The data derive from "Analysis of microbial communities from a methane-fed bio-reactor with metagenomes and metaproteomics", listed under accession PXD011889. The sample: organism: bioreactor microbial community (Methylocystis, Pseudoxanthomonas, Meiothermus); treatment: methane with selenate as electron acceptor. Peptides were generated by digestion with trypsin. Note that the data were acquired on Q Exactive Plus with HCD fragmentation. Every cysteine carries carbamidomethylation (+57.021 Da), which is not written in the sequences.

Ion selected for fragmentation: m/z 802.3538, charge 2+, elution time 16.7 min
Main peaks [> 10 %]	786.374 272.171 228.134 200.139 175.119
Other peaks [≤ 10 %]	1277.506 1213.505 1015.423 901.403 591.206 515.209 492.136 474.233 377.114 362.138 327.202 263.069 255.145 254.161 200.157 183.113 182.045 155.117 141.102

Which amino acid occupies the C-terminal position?
R, arginine.

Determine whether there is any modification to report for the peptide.
Yes. Reportable: oxidation on M5.

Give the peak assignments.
{"y1+": 175.119, "y2+": 272.171, "y4+": 474.233, "y7+": 786.374, "y8+": 901.403, "y11+": 1277.506, "b2+": 228.134, "b3+": 327.202, "y2-H2O+": 254.161, "y2-NH3+": 255.145, "y11-CH4SO+": 1213.505, "a2+": 200.139, "int. DM(ox)": 263.069, "int. VDM(ox)": 362.138, "int. DM(ox)N": 377.114, "int. DM(ox)ND": 492.136, "int. PSQSD": 515.209}

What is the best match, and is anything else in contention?
NIVDM(ox)NDPSQSDPR
Est. probability: 99%

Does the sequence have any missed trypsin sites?
No site was missed.

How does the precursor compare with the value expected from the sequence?
Calculated m/z: 802.3545; error: -0.8 ppm.